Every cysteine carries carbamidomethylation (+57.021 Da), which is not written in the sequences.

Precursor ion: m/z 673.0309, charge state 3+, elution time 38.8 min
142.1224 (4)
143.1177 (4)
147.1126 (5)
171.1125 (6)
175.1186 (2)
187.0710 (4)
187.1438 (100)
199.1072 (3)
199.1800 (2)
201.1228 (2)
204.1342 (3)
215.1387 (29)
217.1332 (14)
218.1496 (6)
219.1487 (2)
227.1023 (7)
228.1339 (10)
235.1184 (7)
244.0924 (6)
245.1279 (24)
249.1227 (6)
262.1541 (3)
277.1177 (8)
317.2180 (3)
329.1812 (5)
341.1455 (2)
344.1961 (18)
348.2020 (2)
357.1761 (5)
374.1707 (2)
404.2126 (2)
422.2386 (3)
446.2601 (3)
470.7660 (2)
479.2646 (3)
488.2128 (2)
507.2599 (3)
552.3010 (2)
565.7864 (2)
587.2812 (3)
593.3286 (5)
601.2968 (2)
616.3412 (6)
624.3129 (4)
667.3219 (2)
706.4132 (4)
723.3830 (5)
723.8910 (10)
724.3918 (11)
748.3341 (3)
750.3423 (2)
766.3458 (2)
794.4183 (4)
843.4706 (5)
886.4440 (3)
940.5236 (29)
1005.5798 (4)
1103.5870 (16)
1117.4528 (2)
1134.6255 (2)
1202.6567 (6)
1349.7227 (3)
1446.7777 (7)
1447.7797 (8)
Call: TILGGEPFVYPHLFEVAK
Confidence: secure, 99%
Modified residues: none
Molecular formula: C98H145N21O25
Mass error: -0.6 ppm
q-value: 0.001
Observed mass: 2016.071 Da
Termini: one end was not made by the enzyme
Explained peaks: {"y1": 147.1126, "y2": 218.1496, "y3": 317.2180, "y4": 446.2601, "y5": 593.3286, "y6": 706.4132, "y7": 843.4706, "y7^2+": 422.2386, "y8": 940.5236, "y8^2+": 470.7660, "y9": 1103.5870, "y9^2+": 552.3010, "y10": 1202.6567, "y11": 1349.7227, "y12": 1446.7777, "y12^2+": 723.8910, "b2": 215.1387, "y2-17": 201.1228, "a2": 187.1438, "internal-LG-28": 143.1177, "internal-LG": 171.1125, "internal-GE": 187.0710, "internal-EP-28": 199.1072, "internal-PF-28": 217.1332, "internal-EP": 227.1023, "internal-LGG": 228.1339, "internal-PH": 235.1184, "internal-GGE": 244.0924, "internal-PF": 245.1279, "internal-FE-28": 249.1227, "internal-FE": 277.1177, "internal-GGEP": 341.1455, "internal-PFV": 344.1961, "internal-PHL": 348.2020, "internal-LGGE": 357.1761, "internal-EPF": 374.1707, "internal-PFVY": 507.2599, "internal-PHLFE": 624.3129, "internal-PHLFEV": 723.3830, "y12^2+ isotope": 724.3918, "y12 isotope": 1447.7797}

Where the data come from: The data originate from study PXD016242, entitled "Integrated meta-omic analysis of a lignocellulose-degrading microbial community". Conditions of this sample: organism: SEM1b microbial consortium (Ruminiclostridium thermocellum, Coprothermobacter proteolyticus, Methanothermobacter thermautotrophicus and others); material: cells from culture; medium: spruce cellulose medium; time: 18 h. Proteins were digested with trypsin. Measured on Q Exactive (HCD).